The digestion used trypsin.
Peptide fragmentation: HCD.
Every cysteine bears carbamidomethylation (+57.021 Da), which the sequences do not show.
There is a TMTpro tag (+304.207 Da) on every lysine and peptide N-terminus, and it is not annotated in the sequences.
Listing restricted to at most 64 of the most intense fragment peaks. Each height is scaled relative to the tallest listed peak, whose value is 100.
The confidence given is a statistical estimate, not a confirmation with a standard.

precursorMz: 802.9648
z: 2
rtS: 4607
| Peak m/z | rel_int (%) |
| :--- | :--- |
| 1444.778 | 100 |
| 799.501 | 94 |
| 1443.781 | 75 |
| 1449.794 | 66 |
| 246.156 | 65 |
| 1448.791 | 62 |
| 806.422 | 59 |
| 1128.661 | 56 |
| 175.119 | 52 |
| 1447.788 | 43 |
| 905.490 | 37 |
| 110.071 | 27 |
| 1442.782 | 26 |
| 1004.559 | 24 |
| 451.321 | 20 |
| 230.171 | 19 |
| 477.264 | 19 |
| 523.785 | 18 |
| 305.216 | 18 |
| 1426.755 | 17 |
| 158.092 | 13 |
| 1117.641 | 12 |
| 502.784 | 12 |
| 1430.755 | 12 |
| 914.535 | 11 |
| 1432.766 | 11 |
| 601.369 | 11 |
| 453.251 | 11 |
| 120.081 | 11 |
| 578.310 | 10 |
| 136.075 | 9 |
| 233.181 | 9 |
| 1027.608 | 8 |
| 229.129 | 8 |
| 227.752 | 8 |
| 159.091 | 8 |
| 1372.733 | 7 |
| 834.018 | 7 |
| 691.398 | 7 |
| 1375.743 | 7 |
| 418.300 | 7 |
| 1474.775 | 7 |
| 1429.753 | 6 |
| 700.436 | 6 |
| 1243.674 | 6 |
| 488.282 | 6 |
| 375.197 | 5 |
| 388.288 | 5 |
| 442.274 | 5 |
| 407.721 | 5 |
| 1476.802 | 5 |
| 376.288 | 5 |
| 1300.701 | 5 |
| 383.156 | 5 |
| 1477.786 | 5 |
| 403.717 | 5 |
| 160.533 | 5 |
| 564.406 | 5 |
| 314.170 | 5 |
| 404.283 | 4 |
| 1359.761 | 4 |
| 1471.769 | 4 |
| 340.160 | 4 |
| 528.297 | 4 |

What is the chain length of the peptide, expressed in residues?
Peptide length = 12 residues.

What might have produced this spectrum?
GDTLDVVLLEAR, 99%

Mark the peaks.
ion	m/z
y1-NH3	158.092
y1	175.119
y2-NH3	229.129
y2	246.156
whole tag	305.216
int DVV	314.170
y3	375.197
b2	477.264
y4	488.282
b3	578.310
y5	601.369
b4	691.398
y6	700.436
y7	799.501
b5	806.422
b6	905.490
y8	914.535
b7	1004.559
y9	1027.608
b8	1117.641
y10	1128.661
y11	1243.674
b10	1359.761

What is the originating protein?
Transcription initiation factor TFIID subunit 3 (TAF3, Q5VWG9), residues 202 to 213.

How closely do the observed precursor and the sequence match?
theoretical_mz=802.9626; error=+2.8 ppm.

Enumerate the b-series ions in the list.
b2, b3, b4, b5, b6, b7, b8 and b10.